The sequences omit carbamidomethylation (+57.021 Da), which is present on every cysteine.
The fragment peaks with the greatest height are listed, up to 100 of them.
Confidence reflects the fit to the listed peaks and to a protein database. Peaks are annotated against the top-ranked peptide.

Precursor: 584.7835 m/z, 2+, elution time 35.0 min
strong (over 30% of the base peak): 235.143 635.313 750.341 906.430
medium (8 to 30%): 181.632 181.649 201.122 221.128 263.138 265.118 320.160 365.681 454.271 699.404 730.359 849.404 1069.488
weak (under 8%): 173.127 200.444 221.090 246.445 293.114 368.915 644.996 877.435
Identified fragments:
YG internal: 221.090
a2: 235.143
b2: 263.138
b3: 320.160
y5: 635.313
y6: 750.341
y7: 849.404
y8: 906.430
y9: 1069.488
Peptide matches:
1. VYGVDPDFTR [99%]
Modified residues: none
Monoisotopic mass: 1167.5560 Da
Backbone bonds with an ion: 5 of 9
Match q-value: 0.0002
From protein: Cys-Gly metallodipeptidase DUG1 (DUG1, P43616)
Position in protein: 409-418
Organism: Saccharomyces cerevisiae
Measured neutral mass: 1167.552 Da
Specificity: one end was not made by the enzyme
Order not fixed by the main ion series: P6-R10

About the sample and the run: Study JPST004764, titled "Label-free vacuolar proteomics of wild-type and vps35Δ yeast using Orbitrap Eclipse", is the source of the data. The specimen is from Saccharomyces cerevisiae. Recorded for this sample: strain: BY4741; material: isolated vacuoles; genotype: wild type; time: stationary phase. The protease used was trypsin. Spectra from Orbitrap Eclipse, fragmentation method HCD.